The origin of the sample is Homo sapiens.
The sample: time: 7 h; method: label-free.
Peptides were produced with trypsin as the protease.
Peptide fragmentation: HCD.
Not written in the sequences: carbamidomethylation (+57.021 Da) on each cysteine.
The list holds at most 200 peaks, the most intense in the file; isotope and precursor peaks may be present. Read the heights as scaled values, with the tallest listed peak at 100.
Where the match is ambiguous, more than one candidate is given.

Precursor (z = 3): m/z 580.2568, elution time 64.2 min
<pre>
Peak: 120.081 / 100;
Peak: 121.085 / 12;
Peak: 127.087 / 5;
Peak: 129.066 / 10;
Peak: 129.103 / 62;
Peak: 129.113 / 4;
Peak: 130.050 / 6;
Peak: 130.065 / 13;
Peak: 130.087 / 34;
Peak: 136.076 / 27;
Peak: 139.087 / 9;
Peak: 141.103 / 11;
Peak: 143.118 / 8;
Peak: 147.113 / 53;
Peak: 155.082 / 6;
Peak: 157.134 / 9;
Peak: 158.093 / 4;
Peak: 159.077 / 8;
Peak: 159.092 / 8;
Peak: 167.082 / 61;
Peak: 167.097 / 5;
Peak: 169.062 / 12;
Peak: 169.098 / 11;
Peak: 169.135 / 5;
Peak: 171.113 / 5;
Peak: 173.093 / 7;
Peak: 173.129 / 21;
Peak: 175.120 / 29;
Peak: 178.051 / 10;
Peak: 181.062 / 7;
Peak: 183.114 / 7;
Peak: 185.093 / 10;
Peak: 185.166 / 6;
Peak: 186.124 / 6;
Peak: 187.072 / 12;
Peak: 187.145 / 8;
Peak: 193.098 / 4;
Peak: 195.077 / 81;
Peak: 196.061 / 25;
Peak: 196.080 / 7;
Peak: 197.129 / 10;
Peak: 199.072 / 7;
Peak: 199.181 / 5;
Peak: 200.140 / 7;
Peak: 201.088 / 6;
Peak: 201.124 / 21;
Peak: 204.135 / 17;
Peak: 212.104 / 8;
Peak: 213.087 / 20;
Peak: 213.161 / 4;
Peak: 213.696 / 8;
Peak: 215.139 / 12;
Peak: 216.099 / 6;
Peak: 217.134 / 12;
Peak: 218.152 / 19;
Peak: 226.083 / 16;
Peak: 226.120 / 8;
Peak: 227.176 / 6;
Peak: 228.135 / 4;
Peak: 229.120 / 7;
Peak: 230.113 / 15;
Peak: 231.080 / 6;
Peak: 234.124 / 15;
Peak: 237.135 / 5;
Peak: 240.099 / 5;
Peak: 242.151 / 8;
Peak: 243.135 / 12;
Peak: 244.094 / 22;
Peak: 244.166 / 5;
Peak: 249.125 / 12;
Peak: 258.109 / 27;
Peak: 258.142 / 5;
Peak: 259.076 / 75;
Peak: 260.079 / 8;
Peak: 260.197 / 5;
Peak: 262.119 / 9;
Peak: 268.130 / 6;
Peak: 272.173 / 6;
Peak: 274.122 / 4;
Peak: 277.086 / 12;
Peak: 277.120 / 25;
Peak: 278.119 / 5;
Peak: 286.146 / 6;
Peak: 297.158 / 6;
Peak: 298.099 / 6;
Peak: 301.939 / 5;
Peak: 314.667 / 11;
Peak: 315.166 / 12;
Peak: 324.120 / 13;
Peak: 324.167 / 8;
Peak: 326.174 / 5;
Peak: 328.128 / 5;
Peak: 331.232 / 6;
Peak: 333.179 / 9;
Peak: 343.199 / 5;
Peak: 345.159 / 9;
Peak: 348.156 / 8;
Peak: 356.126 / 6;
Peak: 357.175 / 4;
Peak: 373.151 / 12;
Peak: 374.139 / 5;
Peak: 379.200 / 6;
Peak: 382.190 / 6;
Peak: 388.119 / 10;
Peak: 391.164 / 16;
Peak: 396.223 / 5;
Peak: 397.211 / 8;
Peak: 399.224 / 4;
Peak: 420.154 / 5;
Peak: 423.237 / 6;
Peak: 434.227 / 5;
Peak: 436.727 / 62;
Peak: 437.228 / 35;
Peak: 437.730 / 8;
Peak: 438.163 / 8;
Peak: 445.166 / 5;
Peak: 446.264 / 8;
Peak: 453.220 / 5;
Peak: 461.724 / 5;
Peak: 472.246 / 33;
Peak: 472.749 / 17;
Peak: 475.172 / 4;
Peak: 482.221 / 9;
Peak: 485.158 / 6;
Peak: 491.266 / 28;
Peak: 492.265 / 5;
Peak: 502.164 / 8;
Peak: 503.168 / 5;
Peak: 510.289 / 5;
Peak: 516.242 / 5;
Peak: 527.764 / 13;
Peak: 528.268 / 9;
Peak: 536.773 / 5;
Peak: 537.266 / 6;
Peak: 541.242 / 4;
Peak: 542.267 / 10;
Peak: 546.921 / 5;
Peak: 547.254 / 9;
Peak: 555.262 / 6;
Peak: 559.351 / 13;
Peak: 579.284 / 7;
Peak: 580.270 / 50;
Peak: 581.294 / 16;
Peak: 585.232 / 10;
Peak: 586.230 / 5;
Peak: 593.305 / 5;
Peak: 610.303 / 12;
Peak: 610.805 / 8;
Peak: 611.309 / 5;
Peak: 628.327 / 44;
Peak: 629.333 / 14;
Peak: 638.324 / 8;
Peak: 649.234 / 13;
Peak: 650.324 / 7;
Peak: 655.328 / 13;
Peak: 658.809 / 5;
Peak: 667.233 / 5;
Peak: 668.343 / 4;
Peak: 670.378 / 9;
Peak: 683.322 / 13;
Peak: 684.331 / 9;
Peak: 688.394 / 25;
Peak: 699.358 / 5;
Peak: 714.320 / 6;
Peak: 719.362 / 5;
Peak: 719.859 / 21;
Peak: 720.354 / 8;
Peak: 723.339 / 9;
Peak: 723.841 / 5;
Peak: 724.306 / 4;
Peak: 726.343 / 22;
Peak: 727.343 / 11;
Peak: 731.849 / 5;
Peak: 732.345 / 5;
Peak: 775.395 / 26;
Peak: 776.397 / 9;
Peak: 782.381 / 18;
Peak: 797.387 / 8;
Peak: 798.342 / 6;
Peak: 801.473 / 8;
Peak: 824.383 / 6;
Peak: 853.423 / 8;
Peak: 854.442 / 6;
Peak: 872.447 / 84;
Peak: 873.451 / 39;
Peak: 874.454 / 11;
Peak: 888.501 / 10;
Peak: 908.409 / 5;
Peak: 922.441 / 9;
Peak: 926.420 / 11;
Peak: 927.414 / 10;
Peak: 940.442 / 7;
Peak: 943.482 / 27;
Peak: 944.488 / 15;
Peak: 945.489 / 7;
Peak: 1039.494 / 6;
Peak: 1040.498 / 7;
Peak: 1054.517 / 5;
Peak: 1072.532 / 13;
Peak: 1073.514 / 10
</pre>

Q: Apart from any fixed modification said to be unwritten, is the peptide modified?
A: The answer is yes: oxidation on M2.

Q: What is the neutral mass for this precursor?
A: (m/z − 1.00728) × 3 = 1737.749 Da.

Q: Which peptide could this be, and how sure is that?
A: EM(ox)ENFEAPFHCLAK
Posterior probability: 99%
Alternatives: none in contention

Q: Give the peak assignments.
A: 120.081 is Imm-F, 121.085 is Imm-F isotope, 129.103 is y1-H2O+, 130.087 is y1-NH3+, 147.113 is y1+, 200.140 is y2-H2O+, 201.124 is y2-NH3+, 213.087 is b2-CH4SO+, 218.152 is y2+, 259.076 is b2-H2O+, 260.079 is b2-H2O+ isotope, 277.086 is b2+, 314.667 is y5++, 331.232 is y3+, 345.159 is CLA internal, 348.156 is FEA internal, 373.151 is ENF-H2O internal, 382.190 is PFH internal, 388.119 is b3-H2O+, 391.164 is ENF internal, 436.727 is y7++, 437.228 is y7++ isotope, 437.730 is y7++ 2nd isotope, 445.166 is FHC internal, 472.246 is y8++, 472.749 is y8++ isotope, 482.221 is HCLA internal, 491.266 is y4+, 492.265 is y4+ isotope, 502.164 is b4-H2O+, 503.168 is b4-H2O+ isotope, 527.764 is y9-H2O++, 528.268 is y9-H2O++ isotope, 536.773 is y9++, 610.303 is y10++, 610.805 is y10++ isotope, 611.309 is y10++ 2nd isotope, 628.327 is y5+, 629.333 is y5+ isotope, 649.234 is b5-H2O+, 658.809 is y11-NH3++, 723.339 is y12-NH3++, 723.841 is y12-NH3++ isotope, 726.343 is PFHCLA internal, 727.343 is PFHCLA internal isotope, 731.849 is y12++, 732.345 is y12++ isotope, 775.395 is y6+, 776.397 is y6+ isotope, 872.447 is y7+, 873.451 is y7+ isotope, 874.454 is y7+ 2nd isotope, 943.482 is y8+, 944.488 is y8+ isotope, 945.489 is y8+ 2nd isotope, 1054.517 is y9-H2O+, 1072.532 is y9+

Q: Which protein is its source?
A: Intraflagellar transport protein 27 homolog (IFT27, Q9BW83), residues 156 to 169.

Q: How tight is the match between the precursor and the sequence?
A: Against the calculated m/z of 580.2570, the error is -0.3 ppm.